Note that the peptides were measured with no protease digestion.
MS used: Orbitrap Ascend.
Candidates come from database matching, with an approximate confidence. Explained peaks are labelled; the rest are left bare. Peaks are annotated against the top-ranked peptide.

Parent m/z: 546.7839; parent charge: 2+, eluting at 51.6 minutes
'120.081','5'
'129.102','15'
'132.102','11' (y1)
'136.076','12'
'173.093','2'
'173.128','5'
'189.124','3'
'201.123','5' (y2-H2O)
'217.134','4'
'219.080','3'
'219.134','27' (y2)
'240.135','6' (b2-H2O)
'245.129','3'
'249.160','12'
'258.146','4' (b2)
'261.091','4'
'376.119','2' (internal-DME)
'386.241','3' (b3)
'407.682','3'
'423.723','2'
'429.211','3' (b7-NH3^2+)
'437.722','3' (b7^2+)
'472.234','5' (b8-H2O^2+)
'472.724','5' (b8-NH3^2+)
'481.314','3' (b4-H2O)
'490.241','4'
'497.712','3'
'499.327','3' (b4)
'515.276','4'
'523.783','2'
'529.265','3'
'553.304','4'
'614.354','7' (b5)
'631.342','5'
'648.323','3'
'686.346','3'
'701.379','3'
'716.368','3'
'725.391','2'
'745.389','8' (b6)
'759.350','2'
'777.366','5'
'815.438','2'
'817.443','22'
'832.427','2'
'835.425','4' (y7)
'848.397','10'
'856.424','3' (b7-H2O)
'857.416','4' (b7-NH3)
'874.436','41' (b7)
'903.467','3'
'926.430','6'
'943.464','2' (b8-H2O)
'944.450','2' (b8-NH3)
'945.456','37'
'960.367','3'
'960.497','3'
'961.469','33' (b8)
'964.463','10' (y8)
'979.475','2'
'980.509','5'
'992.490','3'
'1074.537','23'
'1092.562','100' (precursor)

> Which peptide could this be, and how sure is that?
KEKIDMESL - near certain

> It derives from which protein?
SEC23-interacting protein (SEC23IP, Q9Y6Y8), residues 667 to 675.

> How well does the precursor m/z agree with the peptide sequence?
Against the calculated m/z of 546.7839, the error is 0.0 ppm.

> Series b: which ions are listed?
b2, b3, b4, b5, b6, b7 and b8.